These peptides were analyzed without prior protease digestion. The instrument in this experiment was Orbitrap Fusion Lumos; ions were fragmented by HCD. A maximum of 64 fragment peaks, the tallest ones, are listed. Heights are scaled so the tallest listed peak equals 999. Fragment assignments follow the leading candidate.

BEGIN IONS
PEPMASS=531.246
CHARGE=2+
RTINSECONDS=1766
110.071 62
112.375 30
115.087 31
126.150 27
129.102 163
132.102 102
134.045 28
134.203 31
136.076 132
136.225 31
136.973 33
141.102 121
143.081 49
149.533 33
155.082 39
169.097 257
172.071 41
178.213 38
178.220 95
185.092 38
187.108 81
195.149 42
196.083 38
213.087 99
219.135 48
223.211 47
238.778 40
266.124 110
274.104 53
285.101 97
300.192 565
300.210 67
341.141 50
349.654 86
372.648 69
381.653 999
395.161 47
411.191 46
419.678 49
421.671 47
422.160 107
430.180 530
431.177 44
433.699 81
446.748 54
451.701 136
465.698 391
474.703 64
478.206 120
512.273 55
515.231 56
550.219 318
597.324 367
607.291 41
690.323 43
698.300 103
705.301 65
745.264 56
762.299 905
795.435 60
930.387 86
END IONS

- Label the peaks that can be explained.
  immonium H 110.071 | y1 132.102 | int(PA-CO) 141.102 | int(PA) 169.097 | int(PD-CO) 185.092 | int(PD) 213.087 | int(HQ) 266.124 | b2 285.101 | y3 300.192 | b6-H2O++ 372.648 | b6++ 381.653 | b3 422.160 | b7++ 430.180 | b8++ 465.698 | int(HQPD) 478.206 | y5 512.273 | b4 550.219 | b6-CH4SO 698.300 | b6 762.299 | b8 930.387

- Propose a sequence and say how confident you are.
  {"M[+15.9949]HHQPDPAL": "confident"}